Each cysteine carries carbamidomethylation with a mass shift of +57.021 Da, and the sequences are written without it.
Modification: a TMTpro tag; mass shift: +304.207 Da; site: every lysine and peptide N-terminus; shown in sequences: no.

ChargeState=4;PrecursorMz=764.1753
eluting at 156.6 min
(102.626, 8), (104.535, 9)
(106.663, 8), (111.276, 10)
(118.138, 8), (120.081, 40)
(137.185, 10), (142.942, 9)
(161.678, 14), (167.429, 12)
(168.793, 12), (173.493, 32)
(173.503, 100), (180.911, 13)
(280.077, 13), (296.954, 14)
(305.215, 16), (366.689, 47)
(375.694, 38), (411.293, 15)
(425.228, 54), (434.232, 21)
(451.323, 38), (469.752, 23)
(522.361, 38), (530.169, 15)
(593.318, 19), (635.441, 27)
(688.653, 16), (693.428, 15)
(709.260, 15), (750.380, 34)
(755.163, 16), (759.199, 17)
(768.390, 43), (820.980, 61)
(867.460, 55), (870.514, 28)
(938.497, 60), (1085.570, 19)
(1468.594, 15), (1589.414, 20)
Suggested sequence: TCTTVAFTQVNSEDKGALAK - 90%
Molecular formula: C114[13C]21H224N28[15N]6O42S
Monoisotopic mass: 3052.6685 Da
Precursor error: +1.2 ppm
Backbone bonds with an ion: 9 of 19
Source protein: Large ribosomal subunit protein eL8 (Rpl7a, P12970)
Location: 198-217
Order not fixed by the main ion series: T1-T4, T8-Q9, N11-A17
Peak identities: 451.323 (y1); 522.361 (y2); 635.441 (y3); 820.980 (y10²⁺); 870.514 (y11²⁺); 768.390 (b4); 867.460 (b5); 938.497 (b6); 1085.570 (b7); 750.380 (b4-H2O); 120.081 (imm. F); 305.215 (intact tag)

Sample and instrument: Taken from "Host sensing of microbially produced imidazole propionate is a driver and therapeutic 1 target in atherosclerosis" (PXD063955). Sample source (organism): Mus musculus. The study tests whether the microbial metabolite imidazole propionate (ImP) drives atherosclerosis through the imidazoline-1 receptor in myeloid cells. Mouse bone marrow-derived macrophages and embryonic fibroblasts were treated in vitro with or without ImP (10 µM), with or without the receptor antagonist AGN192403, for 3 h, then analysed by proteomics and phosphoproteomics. The peptides result from digestion with trypsin. Tandem mass spectra were obtained on Orbitrap Fusion by means of HCD fragmentation.